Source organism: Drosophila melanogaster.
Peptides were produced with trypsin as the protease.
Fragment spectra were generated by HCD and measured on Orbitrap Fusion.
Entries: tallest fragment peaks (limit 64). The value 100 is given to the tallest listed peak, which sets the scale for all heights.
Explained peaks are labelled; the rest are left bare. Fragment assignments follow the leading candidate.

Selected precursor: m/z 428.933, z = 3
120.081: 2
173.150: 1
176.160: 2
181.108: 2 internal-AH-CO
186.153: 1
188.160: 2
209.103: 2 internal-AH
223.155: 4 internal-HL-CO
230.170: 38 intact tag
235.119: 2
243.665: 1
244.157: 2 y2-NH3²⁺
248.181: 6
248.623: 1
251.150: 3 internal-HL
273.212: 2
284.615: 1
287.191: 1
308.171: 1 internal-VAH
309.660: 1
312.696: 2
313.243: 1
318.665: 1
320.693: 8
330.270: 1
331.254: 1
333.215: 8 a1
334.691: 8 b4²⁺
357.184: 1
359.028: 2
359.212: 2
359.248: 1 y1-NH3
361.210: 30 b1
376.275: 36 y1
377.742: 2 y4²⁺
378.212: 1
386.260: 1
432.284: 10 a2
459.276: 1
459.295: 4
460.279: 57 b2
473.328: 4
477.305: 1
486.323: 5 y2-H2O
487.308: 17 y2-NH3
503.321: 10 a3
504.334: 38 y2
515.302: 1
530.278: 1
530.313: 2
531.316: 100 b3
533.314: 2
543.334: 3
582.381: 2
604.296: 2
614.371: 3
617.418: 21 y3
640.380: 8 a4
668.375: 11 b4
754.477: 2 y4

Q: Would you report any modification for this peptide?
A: Yes, the peptide carries a TMT 6/10/11-plex tag on the N-terminus and a TMT 6/10/11-plex tag on K7.

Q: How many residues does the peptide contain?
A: A total of 7 residues.

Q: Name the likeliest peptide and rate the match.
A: (tmt)-MVAHLQK(tmt)
Match confidence: confident

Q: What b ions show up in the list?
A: b1, b2, b3 and b4.

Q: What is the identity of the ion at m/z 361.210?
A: What appears at m/z 361.210 is b1, namely the first residue (M), charge 1+.

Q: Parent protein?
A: Probable cytochrome P450 6d4 (Cyp6d4, Q9VCW1), residues 155 to 161.

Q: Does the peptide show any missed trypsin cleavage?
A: No missed cleavages.